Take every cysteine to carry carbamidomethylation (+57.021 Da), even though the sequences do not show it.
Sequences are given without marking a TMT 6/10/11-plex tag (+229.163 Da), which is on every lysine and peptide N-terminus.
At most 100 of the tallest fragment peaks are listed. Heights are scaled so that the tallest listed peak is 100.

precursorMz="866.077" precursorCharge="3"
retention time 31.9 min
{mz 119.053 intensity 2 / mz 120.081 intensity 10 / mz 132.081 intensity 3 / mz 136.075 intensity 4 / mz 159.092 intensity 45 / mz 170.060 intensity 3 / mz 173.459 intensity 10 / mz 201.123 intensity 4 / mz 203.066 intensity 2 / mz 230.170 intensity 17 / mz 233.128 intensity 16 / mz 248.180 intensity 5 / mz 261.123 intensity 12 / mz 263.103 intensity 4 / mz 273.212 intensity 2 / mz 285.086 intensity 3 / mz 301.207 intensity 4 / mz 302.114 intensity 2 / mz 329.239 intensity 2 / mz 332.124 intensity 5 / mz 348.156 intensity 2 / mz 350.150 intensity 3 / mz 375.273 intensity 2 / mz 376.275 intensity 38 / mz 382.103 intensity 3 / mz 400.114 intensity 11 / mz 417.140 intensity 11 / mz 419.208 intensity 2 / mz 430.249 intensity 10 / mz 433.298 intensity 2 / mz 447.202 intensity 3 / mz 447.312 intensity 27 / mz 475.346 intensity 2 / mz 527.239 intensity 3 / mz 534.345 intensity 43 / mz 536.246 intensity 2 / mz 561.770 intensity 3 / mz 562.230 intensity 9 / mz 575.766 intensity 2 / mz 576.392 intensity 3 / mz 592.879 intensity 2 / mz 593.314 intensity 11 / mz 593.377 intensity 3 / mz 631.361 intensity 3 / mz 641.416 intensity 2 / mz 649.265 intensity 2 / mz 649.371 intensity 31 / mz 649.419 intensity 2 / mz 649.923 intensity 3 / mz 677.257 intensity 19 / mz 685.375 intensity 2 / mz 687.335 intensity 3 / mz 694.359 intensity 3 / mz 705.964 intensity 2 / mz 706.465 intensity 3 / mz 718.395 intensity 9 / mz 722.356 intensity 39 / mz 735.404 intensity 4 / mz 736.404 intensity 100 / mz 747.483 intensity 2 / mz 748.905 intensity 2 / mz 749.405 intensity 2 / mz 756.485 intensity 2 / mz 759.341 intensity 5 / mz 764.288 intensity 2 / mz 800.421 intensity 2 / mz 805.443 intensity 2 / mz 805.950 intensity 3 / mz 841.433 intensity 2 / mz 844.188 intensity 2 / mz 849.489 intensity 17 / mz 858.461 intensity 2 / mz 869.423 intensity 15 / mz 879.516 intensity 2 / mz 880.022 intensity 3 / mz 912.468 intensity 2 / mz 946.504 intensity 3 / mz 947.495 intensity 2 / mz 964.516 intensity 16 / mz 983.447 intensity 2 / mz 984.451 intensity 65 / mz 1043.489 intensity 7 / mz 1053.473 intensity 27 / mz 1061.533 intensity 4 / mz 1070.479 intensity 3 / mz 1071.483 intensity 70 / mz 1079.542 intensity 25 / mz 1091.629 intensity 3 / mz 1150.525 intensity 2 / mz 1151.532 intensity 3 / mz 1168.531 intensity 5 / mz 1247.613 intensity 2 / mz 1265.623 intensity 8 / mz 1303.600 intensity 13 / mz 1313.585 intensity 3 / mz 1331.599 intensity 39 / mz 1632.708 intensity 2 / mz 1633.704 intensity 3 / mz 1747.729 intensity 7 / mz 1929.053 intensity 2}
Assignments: 376.275 y1 +K | 447.312 y2 +A | 534.345 y3 +S | 649.371 y4 +D | 736.404 y5 +S | 849.489 y6 +I | 964.516 y7 +D | 1079.542 y8 +D | 1265.623 y9 +W | 301.207 b1 +A | 430.249 b2 +E | 593.314 b3 +Y | 722.356 b4 +E | 869.423 b5 +F | 984.451 b6 +D | 1071.483 b7 +S | 1168.531 b8 +P | 1331.599 b9 +Y | 1632.708 b11 +WD | 1747.729 b12 +D | 631.361 y4-H2O | 718.395 y5-H2O | 946.504 y7-H2O | 947.495 y7-NH3 | 1061.533 y8-H2O | 1247.613 y9-H2O | 1053.473 b7-H2O | 1150.525 b8-H2O | 1313.585 b9-H2O | 273.212 a1 | 694.359 a4 | 841.433 a5 | 1043.489 a7 | 1303.600 a9 | 201.123 int(IS) | 203.066 int(DS) | 233.128 int(PY-CO) | 261.123 int(PY) | 263.103 int(FD) | 302.114 int(WD) | 348.156 int(SPY) | 350.150 int(YW) | 417.140 int(WDD) | 447.202 int(PYW) | 562.230 int(PYWD) | 677.257 int(PYWDD) | 120.081 immonium F | 136.075 immonium Y | 159.092 immonium W | 230.170 cleaved tag | 1151.532 b8-H2O M+1 | 1633.704 b11 M+1
Rank 1: AEYEFDSPYWDDISDSAK [99%]
Formula: C112[13C]8H168N22[15N]2O40 | Monoisotopic mass: 2595.2059 Da | Matched intensity: 86% | Bond coverage: 17 of 17

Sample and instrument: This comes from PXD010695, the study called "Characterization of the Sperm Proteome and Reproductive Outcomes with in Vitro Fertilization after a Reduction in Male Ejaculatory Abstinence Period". Sample organism: Homo sapiens. Sample conditions: material: sperm from semen; clinical group: normal. Proteolysis: trypsin. The spectra come from Orbitrap Fusion, and fragmentation was by HCD.